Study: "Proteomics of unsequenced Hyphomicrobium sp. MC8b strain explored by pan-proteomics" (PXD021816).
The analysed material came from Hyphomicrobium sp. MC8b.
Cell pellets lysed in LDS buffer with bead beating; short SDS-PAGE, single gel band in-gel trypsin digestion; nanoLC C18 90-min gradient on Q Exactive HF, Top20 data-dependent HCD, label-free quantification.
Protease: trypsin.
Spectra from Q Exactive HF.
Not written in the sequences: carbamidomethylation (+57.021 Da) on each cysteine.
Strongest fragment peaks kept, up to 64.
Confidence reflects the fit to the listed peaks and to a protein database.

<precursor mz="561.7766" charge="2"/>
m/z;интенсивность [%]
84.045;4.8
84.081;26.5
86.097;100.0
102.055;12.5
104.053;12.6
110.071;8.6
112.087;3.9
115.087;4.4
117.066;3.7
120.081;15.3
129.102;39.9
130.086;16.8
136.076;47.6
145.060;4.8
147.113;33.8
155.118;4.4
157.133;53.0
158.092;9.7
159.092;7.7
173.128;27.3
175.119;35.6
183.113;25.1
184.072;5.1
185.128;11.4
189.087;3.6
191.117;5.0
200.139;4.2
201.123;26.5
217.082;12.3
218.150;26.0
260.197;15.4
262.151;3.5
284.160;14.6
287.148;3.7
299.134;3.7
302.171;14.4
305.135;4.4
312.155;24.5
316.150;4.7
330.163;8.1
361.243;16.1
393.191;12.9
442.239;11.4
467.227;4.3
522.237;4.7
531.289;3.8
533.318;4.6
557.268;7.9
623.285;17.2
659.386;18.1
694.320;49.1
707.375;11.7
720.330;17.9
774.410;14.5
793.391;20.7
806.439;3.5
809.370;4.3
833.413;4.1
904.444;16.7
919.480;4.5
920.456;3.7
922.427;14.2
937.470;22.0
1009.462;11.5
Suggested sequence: LSEVASE(me)MSR, probability 0.65
Measured neutral mass: 1121.539 Da
Ions assigned:
ion	m/z
imm. E-H2O	84.045
imm. L/I	86.097
imm. E	102.055
imm. M	104.053
imm. R-NH3	112.087
y1-NH3	158.092
a2	173.128
y1	175.119
b2-H2O	183.113
internal SE-CO	189.087
b2	201.123
internal SE	217.082
y2	262.151
a3	302.171
b3-H2O	312.155
internal SEV	316.150
b3	330.163
y3	393.191
y5	623.285
y6	694.320
y7	793.391
y8	922.427
y9	1009.462